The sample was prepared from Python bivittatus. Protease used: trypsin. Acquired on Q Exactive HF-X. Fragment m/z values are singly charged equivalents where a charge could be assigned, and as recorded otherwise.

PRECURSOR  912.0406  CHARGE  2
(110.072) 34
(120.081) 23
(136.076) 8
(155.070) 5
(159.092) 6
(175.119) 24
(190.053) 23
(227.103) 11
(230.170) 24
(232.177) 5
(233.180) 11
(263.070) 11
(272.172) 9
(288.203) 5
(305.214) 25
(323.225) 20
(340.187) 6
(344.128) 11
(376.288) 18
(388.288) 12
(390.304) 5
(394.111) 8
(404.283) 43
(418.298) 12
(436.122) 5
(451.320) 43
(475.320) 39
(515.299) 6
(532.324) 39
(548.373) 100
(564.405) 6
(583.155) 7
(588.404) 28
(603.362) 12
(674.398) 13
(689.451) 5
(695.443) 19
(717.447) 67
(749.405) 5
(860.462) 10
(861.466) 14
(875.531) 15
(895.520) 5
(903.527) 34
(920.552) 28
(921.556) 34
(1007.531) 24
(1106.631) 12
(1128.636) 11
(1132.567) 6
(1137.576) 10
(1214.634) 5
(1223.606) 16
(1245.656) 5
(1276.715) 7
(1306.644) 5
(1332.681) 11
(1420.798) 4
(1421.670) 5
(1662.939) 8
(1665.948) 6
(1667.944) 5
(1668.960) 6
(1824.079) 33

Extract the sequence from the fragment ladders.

Given a precursor m/z of 912.0406 and a charge of 2+, the neutral mass equals 1822.067 Da.

We read the y series from the C-terminus, starting from water plus a proton (19.018):
y1 451.320: +432.302 = K(+304.21)
y2 548.373: +97.053 = P
y3 695.443: +147.070 = F
y? 920.552: +225.109 = possibly P + Q
y? 1106.631: +186.079 = W
What is left from the last y ion to MH+: 716.44 = an unresolved gap

Reading the b ions from the N-terminus, with a proton (1.007) as the start:
b1 404.283: +403.276 = V with the terminal +304.21
b2 475.320: +71.037 = A
b3 588.404: +113.084 = L/I
b4 717.447: +129.043 = E
b5 903.527: +186.080 = W
b? 1128.636: +225.109 = possibly P + Q
Taking water and the last b ion from MH+ leaves 676.43 = an unresolved gap

That gives [+304.2071]-VALEW(225.109 Da)FPK[+304.2071]; these steps do not settle the rest. Mass does not tell L from I, so L stands for either.

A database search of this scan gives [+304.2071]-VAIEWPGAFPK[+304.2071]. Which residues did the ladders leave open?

225.109 = PGA (calculated 225.111)
Whole peptide: calculated 1822.064 Da, measured 1822.067.

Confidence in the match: confident
Matched peaks:
mz,ion
451.320,y_1
548.373,y_2
695.443,y_3
920.552,y_6
1106.631,y_7
404.283,b_1
475.320,b_2
588.404,b_3
717.447,b_4
903.527,b_5
1128.636,b_8
376.288,a_1
689.451,a_4
875.531,a_5
120.081,imm F
159.092,imm W
305.214,whole tag